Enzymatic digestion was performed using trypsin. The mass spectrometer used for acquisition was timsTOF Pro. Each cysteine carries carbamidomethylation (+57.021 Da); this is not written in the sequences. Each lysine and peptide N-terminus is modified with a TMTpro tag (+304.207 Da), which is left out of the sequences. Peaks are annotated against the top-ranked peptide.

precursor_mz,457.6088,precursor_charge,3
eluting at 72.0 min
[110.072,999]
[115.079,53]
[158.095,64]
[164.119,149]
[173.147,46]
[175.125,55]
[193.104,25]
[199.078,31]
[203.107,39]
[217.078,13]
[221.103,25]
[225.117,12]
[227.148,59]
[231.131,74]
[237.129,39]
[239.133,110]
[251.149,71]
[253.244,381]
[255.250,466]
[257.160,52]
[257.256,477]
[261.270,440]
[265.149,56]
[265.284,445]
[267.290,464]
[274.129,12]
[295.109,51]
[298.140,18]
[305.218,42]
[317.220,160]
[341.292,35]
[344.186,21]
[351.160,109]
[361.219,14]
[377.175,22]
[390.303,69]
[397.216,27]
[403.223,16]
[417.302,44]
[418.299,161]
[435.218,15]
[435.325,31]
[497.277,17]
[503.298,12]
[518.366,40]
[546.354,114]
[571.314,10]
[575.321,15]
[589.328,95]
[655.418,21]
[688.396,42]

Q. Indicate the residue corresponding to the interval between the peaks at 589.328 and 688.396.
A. Gap: 99.068 | Match: valine (V) | Residue mass: 99.068

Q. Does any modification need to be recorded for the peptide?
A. No, none to report.

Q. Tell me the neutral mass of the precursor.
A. Using (m/z − 1.00728) × 3, the mass is 1369.805 Da.

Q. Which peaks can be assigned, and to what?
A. {"361.219": "y3", "589.328": "y5", "688.396": "y6", "418.299": "b1", "546.354": "b2", "257.160": "y2-NH3", "571.314": "y5-H2O", "390.303": "a1", "518.366": "a2", "655.418": "a3", "110.072": "immonium H"}

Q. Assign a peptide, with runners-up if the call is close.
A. IQHVVESVR
Est. probability: 95%
Alternative assignments: none

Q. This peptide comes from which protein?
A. Golgin subfamily B member 1-like isoform 2 (H671_4g12846, A0A061I3D6), residues 2378 to 2386; it is shared, with other genes numbering 4.